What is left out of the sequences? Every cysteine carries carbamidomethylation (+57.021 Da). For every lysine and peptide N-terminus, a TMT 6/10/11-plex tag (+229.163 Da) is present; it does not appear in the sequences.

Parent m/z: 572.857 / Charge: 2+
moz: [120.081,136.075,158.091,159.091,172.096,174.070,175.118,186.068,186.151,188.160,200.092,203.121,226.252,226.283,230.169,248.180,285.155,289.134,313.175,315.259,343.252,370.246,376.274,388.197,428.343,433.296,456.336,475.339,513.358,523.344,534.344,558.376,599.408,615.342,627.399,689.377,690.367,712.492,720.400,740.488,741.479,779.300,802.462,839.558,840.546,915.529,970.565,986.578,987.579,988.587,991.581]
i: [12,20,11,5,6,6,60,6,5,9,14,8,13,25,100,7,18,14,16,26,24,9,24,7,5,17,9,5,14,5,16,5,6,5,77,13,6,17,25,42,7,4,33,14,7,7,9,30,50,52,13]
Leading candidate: ILGNIVMR (prob. 0.99)
Chemical formula: C48[13C]4H94N13[15N]O12S; Bond coverage: 7 of 7; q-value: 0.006; Protein's organism: Homo sapiens
Ions assigned:
* 175.12 = y1 +R
* 689.38 = y6
* 802.46 = y7 +L
* 343.25 = b1 +I
* 456.34 = b2 +L
* 513.36 = b3 +G
* 627.40 = b4 +N
* 740.49 = b5 +I
* 839.56 = b6 +V
* 158.09 = y1-NH3
* 289.13 = y2-NH3
* 388.20 = y3-NH3
* 315.26 = a1
* 428.34 = a2
* 599.41 = a4
* 712.49 = a5
* 285.16 = internal-LGN
* 230.17 = cleaved tag

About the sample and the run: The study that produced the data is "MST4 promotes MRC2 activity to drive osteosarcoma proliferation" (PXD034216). The specimen is from Homo sapiens. Sample conditions: strain: SaOS-2; material: osteosarcoma cells; tmt mix: MST4 overexpression and empty vector control, three replicates each. The sample was digested using trypsin. MS/MS on Orbitrap Fusion, fragmentation by HCD.